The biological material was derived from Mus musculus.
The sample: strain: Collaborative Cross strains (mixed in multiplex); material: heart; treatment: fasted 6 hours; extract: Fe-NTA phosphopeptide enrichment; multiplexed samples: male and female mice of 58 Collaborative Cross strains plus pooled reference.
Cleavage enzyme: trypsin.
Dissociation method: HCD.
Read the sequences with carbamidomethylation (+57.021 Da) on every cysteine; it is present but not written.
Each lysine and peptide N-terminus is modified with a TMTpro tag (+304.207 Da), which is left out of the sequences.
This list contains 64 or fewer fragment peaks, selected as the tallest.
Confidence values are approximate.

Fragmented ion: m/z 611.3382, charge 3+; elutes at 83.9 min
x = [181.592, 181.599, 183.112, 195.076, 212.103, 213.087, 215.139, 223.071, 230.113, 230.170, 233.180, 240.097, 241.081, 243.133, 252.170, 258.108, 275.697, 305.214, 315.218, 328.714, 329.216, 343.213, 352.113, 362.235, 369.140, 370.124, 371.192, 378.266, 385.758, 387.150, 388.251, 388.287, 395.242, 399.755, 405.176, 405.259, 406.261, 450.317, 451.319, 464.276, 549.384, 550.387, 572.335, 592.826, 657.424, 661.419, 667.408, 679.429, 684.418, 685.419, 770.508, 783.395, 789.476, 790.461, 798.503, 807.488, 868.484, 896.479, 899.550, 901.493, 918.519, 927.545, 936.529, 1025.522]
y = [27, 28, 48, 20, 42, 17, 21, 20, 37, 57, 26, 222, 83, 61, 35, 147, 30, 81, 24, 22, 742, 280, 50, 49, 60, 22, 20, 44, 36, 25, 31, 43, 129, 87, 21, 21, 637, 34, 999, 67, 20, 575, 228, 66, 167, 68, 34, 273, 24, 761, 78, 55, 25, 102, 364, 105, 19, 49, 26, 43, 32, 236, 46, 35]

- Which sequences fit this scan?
  - TPS(ph)LLEQEVK (high, 98%)

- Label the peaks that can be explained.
  internal LE-CO 215.139
internal EQ-CO 230.113
internal EQ-H2O 240.097
internal LE 243.133
internal EQ 258.108
y(2)++ 275.697
intact tag 305.214
internal EQE-H2O 369.140
internal LEQ 371.192
a(1) 378.266
internal EQE 387.150
y(4)-H2O++ 395.242
b(1) 406.261
y(1) 451.319
y(2) 550.387
b(3)-H3PO4 572.335
y(3)-H2O 661.419
y(3) 679.429
b(4)-H3PO4 685.419
b(4) 783.395
y(4)-H2O 789.476
y(4)-NH3 790.461
b(5)-H3PO4 798.503
y(4) 807.488
a(5) 868.484
b(5) 896.479
y(5)-H2O 918.519
b(6)-H3PO4 927.545
y(5) 936.529
b(6) 1025.522

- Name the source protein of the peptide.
  Solute carrier family 2, facilitated glucose transporter member 4 (Slc2a4, P14142), residues 486 to 495.

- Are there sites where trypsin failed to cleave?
  There are none.